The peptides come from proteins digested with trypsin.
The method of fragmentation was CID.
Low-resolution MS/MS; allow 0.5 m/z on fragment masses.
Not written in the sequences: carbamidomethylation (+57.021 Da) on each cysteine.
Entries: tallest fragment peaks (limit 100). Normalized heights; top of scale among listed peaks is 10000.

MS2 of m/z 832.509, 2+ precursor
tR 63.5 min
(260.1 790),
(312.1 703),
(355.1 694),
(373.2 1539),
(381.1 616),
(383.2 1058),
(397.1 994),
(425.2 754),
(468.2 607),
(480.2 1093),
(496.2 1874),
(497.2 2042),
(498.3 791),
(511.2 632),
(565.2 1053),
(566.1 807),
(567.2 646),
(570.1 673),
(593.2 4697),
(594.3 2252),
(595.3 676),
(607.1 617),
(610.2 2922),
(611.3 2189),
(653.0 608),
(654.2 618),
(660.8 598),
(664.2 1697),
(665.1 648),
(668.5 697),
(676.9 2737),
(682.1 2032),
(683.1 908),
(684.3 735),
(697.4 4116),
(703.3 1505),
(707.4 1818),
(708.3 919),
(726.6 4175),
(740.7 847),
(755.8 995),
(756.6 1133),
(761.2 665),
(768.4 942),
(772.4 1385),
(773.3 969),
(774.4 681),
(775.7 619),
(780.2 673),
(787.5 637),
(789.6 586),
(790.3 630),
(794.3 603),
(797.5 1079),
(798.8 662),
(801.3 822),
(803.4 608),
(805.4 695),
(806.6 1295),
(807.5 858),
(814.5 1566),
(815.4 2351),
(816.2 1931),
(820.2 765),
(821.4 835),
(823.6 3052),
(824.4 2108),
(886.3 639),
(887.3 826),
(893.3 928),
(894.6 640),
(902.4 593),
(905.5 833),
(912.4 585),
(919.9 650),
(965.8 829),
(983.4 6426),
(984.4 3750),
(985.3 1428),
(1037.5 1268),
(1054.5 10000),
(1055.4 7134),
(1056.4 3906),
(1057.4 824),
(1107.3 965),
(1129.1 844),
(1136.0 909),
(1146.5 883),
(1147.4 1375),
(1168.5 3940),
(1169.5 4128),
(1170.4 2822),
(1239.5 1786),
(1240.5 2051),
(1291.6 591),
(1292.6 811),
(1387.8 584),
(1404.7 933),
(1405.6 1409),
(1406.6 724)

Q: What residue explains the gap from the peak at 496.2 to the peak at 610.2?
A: The residue matching the gap of 114.0 is asparagine (N), residue mass 114.0.

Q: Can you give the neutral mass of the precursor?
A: 1663.003 Da, the result of (m/z minus 1.00728) times 2.

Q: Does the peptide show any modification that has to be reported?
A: Nope.

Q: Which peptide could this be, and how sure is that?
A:
1) VLVIANPANTNALILK 0.99

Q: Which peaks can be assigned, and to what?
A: 260.1: y2; 312.1: b3; 355.1: y3-H2O; 373.2: y3; 425.2: b4; 496.2: b5; 593.2: b6-NH3; 594.3: b6-NH3 isotope; 610.2: b6; 654.2: y6-NH3; 676.9: y13 2+; 707.4: b7; 708.3: b7 isotope; 726.6: y14 2+; 772.4: y7; 823.6: parent-H2O 2+; 886.3: y8; 1037.5: y10-NH3; 1054.5: y10; 1055.4: y10 isotope; 1168.5: y11; 1239.5: y12; 1291.6: b13; 1387.8: b14-NH3; 1404.7: b14

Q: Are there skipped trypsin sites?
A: None.